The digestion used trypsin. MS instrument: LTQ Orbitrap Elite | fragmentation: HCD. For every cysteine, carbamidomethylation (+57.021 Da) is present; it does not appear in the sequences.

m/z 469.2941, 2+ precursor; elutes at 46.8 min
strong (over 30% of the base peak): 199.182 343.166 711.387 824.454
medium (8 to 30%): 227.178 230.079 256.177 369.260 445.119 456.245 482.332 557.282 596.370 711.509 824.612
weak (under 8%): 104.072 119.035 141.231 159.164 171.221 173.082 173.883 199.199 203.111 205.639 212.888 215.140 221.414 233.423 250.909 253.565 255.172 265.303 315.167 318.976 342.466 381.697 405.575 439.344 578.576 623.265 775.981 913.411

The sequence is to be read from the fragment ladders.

Precursor record: m/z 469.2941 | charge 2+ | neutral mass 936.574 Da.

The y-ion series, read from the C-terminus, with a start of 19.018 (water plus a proton):
y? 256.177: +237.159 = unidentified residues
y? 369.260: +113.083 = L/I
y? 482.332: +113.072 = L/I
y? 596.370: +114.038 = N
y? 711.387: +115.017 = D
MH+ exceeds the last y ion by 226.19, corresponding to unidentified residues

The b series is read from the N-terminus and starts from a proton (1.007):
b2 227.178: +226.171 = perhaps L/I + L/I
b4 456.245: +229.067 = a gap consistent with D + N

The steps fix {226.171}DNLL{237.159}, where a mass stands for residues that they leave open. L stands for leucine or isoleucine, which have the same mass.

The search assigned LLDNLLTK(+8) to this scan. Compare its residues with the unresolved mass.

226.171 = LL (calculated 226.168)
237.159 = TK(+8) (calculated 237.157)
The peptide's calculated mass is 936.574 Da.

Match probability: 99%
What each peak is:
- a2, 199.18
- internal LT, 215.14
- b2, 227.18
- internal DN, 230.08
- y2, 256.18
- internal LDN, 343.17
- y3, 369.26
- b4, 456.25
- y4, 482.33
- y5, 596.37
- y6, 711.39